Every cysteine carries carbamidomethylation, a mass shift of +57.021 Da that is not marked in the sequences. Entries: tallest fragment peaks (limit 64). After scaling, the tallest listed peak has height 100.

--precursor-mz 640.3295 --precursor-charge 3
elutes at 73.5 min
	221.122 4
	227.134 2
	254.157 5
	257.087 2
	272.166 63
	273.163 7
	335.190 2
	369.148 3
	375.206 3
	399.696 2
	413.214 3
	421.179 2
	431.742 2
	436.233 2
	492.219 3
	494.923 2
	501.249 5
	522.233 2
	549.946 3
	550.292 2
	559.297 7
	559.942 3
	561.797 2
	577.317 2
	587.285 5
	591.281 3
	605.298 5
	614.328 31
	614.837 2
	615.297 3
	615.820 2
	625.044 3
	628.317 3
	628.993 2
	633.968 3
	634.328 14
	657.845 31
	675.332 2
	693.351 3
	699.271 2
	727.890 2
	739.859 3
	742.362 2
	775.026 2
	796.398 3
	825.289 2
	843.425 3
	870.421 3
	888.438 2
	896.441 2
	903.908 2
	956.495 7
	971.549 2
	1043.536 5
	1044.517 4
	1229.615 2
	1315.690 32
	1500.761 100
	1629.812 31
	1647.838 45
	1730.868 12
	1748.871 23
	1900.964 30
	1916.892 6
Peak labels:
y10++: 614.328
y11++ +S: 657.845
y12+ +W: 1500.761
y13+++ +F: 549.946
y14+ +T: 1748.871
b3+ +GLT: 272.166
b5+ +FW: 605.298
b11+: 1229.615
b14+ +FRD: 1647.838
y2-H2O+: 254.157
y12-NH3++: 742.362
y14-H2O+: 1730.868
b5-H2O+: 587.285
b14-H2O+: 1629.812
prec-H2O+++: 634.328
int TFWS: 522.233
ID: GLTFWSPNVNIFRDPR (highly likely)
Monoisotopic mass: 1917.9850 Da; Precursor neutral mass: 1917.967 Da

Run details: The proteins had been digested by trypsin.